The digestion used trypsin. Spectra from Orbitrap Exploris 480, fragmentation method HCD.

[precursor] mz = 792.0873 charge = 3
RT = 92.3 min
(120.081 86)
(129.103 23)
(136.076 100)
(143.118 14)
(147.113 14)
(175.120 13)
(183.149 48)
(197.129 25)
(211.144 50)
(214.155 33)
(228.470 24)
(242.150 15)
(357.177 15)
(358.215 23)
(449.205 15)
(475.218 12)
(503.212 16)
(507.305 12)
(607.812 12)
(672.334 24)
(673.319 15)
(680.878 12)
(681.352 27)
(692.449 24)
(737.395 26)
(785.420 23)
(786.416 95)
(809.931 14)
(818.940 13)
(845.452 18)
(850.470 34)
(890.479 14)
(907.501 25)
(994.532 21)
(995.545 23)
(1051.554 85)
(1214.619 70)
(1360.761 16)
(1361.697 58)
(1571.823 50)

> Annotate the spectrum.
120.081,imm F
136.076,imm Y
175.120,y1
183.149,internal IP-CO
211.144,internal IP
214.155,a2
242.150,b2
357.177,b3
358.215,internal PLF
449.205,internal DYLG
503.212,b4-NH3
507.305,y4
607.812,y11 2+
672.334,b6-H2O
673.319,b6-NH3
681.352,y12 2+
737.395,y6
785.420,b7-H2O
786.416,y14 2+
890.479,y8-NH3
907.501,y8
994.532,y9
1051.554,y10
1214.619,y11
1361.697,y12
1571.823,y14

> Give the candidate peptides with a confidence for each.
QLDYLGIPLFYGSGLTEFKGR
Probability correct: 0.99

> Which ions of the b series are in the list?
b2 and b3.

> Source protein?
Serine/threonine-protein kinase VRK2 (VRK2, Q86Y07), residues 94 to 114.

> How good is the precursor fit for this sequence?
Taking 792.0862 as the calculated m/z, the error equals +1.3 ppm.

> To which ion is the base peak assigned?
m/z 136.076 corresponds to imm Y, i.e. the immonium ion of tyrosine.